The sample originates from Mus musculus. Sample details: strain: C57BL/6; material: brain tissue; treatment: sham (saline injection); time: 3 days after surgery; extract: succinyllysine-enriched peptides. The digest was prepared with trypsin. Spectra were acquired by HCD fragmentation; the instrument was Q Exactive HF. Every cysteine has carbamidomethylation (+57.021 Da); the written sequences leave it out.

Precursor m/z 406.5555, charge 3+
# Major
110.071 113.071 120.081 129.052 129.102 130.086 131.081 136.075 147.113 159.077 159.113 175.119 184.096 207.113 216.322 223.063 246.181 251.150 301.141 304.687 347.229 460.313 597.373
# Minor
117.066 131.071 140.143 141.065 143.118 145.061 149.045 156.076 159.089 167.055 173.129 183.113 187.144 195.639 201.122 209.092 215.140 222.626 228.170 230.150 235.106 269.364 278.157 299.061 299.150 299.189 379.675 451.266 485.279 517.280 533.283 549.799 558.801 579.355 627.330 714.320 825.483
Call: TGSFK[Succinyl]HLTVK (prob. 0.99)
Mods: succinylation on K5
Elemental formula: C55H88N14O17
Calculated monoisotopic mass: 1216.6452 Da
Matched intensity: 43%
Observed mass: 1216.645 Da
Order not fixed by the main ion series: S3-F4
Assignments: 147.113 = y1 +K, 246.181 = y2 +V, 347.229 = y3 +T, 460.313 = y4 +L, 597.373 = y5 +H, 299.189 = y5 2+, 825.483 = y6 +K[Succinyl], 558.801 = y9 2+ +GSF, 159.077 = b2 +TG, 379.675 = b6 2+, 129.102 = y1-H2O, 130.086 = y1-NH3, 228.170 = y2-H2O, 579.355 = y5-H2O, 549.799 = y9-H2O 2+, 141.065 = b2-H2O, 131.081 = a2, 451.266 = internal HLTV, 110.071 = imm(H), 120.081 = imm(F)